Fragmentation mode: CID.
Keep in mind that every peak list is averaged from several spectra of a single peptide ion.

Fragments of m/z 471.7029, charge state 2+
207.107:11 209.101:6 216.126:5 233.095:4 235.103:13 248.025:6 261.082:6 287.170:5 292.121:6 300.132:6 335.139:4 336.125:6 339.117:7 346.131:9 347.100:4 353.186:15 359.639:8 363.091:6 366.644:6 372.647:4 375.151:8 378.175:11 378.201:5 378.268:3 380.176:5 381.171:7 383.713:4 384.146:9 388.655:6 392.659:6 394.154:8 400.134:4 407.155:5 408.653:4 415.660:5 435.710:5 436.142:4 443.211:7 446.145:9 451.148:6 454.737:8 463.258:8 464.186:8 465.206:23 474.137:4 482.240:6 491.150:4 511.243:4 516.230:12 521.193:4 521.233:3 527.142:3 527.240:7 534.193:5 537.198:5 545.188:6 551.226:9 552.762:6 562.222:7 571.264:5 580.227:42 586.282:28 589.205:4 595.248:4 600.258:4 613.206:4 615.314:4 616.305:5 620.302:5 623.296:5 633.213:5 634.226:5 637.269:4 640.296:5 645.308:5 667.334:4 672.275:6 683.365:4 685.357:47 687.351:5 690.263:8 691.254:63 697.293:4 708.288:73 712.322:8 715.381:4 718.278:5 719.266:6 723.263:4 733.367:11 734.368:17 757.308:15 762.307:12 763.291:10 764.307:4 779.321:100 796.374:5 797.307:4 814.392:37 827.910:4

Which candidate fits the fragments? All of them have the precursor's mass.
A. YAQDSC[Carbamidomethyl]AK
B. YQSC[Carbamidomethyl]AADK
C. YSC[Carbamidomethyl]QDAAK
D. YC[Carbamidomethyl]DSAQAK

Selected: A, YAQDSC[Carbamidomethyl]AK. b and y ion matches: 6 for A, 2 for B, 1 for C and 1 for D.

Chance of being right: 99%
Ion assignments:
207.107: a2
235.103: b2
346.131: b3-17
363.091: DSC[Carbamidomethyl] internal
378.175: y3
465.206: y4
491.150: QDSC[Carbamidomethyl] internal
562.222: y5-18
580.227: y5
691.254: y6-17
708.288: y6
762.307: y7-17
779.321: y7